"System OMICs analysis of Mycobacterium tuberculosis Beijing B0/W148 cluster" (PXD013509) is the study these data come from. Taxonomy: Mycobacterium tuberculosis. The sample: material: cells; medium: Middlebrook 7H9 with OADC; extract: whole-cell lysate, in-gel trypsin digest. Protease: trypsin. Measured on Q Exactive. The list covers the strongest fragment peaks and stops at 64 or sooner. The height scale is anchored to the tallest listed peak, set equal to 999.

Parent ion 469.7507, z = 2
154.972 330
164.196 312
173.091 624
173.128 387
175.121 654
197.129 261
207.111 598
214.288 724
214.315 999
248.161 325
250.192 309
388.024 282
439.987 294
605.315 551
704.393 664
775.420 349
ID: YAVDTLTR
Estimated confidence: confident, 99%
Other contenders: none found
Mods: none | Molecular formula: C41H67N11O14 | Calculated mass: 937.4869 Da | Mass error: -0.1 ppm | Matched intensity: 37% | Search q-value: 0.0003 | Precursor neutral mass: 937.487 Da
Assigned peaks:
  175.12 y1
  605.32 y5
  704.39 y6
  775.42 y7
  207.11 a2